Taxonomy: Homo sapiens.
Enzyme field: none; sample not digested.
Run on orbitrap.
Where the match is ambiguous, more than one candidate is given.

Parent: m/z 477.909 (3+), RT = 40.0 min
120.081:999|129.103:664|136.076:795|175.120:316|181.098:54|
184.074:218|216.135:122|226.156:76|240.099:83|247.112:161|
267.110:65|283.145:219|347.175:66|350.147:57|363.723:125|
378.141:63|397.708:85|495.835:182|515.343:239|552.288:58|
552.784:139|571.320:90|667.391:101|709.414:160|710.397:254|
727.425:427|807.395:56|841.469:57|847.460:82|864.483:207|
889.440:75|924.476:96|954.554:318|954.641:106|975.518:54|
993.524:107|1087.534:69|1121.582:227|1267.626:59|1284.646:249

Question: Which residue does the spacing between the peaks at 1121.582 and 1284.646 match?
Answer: Here the gap is 163.064, a match for tyrosine (Y) with its residue mass of 163.063.

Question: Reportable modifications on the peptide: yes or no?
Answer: No, none.

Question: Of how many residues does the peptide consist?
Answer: A total of 11 residues.

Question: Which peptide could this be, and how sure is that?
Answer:
- FYQEHPDLARR (confidence 0.99)

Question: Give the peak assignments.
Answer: y1 at 175.120 | y4 at 515.343 | y6 at 727.425 | y7 at 864.483 | y8 at 993.524 | y9 at 1121.582 | y10 at 1284.646 | y6-H2O at 709.414 | y6-NH3 at 710.397 | y7-NH3 at 847.460 | y8-H2O at 975.518 | y9-H2O^2 at 552.288 | y9-NH3^2 at 552.784 | y10-NH3 at 1267.626 | a2 at 283.145 | int(EH) at 267.110 | int(HPD) at 350.147 | F immonium at 120.081 | Y immonium at 136.076